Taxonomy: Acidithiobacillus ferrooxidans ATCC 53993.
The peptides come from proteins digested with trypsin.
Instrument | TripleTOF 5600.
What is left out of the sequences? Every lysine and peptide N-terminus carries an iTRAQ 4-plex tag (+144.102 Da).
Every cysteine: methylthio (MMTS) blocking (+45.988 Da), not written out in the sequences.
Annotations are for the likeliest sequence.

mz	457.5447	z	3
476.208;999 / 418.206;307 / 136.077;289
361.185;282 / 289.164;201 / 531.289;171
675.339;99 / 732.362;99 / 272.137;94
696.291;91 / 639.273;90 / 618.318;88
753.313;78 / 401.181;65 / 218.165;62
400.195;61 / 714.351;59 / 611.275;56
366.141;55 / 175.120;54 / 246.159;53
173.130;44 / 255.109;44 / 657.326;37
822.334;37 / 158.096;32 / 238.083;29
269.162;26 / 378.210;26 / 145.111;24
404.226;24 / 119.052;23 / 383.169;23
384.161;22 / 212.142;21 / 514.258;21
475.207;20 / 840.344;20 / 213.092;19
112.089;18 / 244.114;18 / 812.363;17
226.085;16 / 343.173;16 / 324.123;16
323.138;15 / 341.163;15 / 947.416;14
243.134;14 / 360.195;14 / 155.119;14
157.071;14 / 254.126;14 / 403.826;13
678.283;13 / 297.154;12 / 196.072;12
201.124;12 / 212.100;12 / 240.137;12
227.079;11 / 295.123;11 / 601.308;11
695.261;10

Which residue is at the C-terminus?
R, that is, arginine.

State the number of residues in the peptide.
It has 11 residues.

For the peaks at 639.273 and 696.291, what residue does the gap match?
The distance between the peaks is 57.018, which fits the residue mass of glycine (G), 57.021.

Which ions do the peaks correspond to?
175.120 -> y1+ +R | 289.164 -> y2+ +N | 418.206 -> y3+ +E | 531.289 -> y4+ +L | 618.318 -> y5+ +S | 675.339 -> y6+ +G | 732.362 -> y7+ +G | 246.159 -> b1+ +T | 361.185 -> b2+ +D | 476.208 -> b3+ +D | 639.273 -> b4+ +Y | 696.291 -> b5+ +G | 753.313 -> b6+ +G | 840.344 -> b7+ +S | 158.096 -> y1-NH3+ | 272.137 -> y2-NH3+ | 400.195 -> y3-H2O+ | 401.181 -> y3-NH3+ | 514.258 -> y4-NH3+ | 657.326 -> y6-H2O+ | 714.351 -> y7-H2O+ | 343.173 -> b2-H2O+ | 678.283 -> b5-H2O+ | 822.334 -> b7-H2O+ | 218.165 -> a1+ | 611.275 -> a4+ | 173.130 -> int SL-CO | 201.124 -> int SL | 243.134 -> int LE | 136.077 -> immonium Y

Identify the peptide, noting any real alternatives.
1. TDDYGGSLENR (prob. 99%)

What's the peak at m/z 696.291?
m/z 696.291, ion b5+, the first 5 residues (TDDYG), charge 1+.

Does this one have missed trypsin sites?
The peptide contains none.

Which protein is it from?
NADH:flavin oxidoreductase/NADH oxidase (DN052_14770, A0A2W1KKF6), residues 197 to 207.